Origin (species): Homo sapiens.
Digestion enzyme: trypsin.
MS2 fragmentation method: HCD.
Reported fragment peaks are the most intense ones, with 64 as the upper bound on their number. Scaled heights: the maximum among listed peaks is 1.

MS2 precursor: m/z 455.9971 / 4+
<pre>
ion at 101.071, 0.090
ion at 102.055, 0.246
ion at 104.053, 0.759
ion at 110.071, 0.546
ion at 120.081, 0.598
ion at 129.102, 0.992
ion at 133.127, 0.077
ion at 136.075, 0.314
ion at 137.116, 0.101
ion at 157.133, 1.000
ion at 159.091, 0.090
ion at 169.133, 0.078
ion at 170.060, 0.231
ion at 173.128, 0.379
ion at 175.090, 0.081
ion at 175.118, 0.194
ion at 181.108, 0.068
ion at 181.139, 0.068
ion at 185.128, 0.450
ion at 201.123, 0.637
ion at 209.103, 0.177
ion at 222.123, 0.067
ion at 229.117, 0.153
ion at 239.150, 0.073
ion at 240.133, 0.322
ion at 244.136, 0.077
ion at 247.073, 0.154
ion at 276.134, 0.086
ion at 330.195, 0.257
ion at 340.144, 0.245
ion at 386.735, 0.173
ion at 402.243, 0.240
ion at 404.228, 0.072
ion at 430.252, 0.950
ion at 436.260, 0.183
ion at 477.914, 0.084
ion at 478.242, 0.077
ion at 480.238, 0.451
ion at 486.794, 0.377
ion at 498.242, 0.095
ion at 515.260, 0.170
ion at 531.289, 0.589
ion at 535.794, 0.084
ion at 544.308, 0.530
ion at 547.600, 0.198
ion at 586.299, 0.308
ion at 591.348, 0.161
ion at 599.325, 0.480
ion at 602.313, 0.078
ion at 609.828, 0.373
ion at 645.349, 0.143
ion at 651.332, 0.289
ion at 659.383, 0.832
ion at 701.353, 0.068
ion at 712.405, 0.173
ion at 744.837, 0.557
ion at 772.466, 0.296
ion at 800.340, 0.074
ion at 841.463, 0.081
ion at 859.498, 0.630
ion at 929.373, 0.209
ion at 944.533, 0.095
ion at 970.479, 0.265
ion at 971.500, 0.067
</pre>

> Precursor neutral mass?
With 1.00728 as the proton mass, (m/z − 1.00728) × 4 = 1819.959 Da.

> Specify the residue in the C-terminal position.
The residue is arginine (R).

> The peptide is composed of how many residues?
15 residues in total.

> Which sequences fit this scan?
1. QKFQAMDISLKENLR: confident

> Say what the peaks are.
430.252 y_7++ | 659.383 y_5 | 104.053 imm. M | 201.123 internal IS | 859.498 y_7 | 120.081 b_2-H2O++ | 531.289 y_4 | 544.308 y_9++ | 173.128 internal IS-CO | 486.794 y_8++ | 609.828 y_10++ | 240.133 b_2-NH3 | 586.299 b_5-NH3 | 772.466 y_6 | 330.195 y_5++ | 102.055 imm. E | 402.243 y_3 | 175.118 y_1 | 386.735 y_6++ | 515.260 b_4-NH3 | 247.073 internal MD | 229.117 internal DI | 645.349 y_11++ | 101.071 a_1 | 276.134 internal FQ | 535.794 y_9-NH3++ | 239.150 b_2-H2O | 404.228 b_3